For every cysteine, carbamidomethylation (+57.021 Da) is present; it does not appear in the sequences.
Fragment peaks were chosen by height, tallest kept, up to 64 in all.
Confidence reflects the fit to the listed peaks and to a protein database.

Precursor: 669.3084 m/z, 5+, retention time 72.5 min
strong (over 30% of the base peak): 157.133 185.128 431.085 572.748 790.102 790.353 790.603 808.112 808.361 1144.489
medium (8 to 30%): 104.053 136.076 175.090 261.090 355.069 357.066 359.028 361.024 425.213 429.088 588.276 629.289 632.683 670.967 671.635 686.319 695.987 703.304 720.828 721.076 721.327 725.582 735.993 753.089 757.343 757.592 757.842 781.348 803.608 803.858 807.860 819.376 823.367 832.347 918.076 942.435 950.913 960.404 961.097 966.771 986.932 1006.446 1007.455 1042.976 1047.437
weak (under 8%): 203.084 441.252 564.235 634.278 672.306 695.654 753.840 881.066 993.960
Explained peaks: y3 at 425.213, y4 at 588.276, y5 at 703.304, y6 at 832.347, y7 at 960.404, y8 at 1047.437, y9 at 1144.489, y9²⁺ at 572.748, y10²⁺ at 629.289, y14²⁺ at 823.367, y17³⁺ at 670.967, y20³⁺ at 781.348, y22³⁺ at 881.066, b2 at 185.128, b18²⁺ at 1042.976, b18³⁺ at 695.654, y9-NH3²⁺ at 564.235, a2 at 157.133, internal-AM-CO at 175.090, internal-AM at 203.084, internal-ME at 261.090, M immonium at 104.053, Y immonium at 136.076, b18³⁺ M+1 at 695.987
Putative peptide: LAMEQQWLHGHPHMHGGHLPSQEDYYSR via the M+1 peak (0.90)
PTMs: none | Monoisotopic mass: 3340.5043 Da | Matched intensity: 44% | Species: Homo sapiens

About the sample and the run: The origin of the sample is Homo sapiens. Experimental condition: strain: U2OS; material: cells; extract: SUMO-modified peptides enriched; method: Q Exactive HF, unfractionated; fraction: unfractionated. The peptides result from digestion with trypsin. Fragmentation | HCD.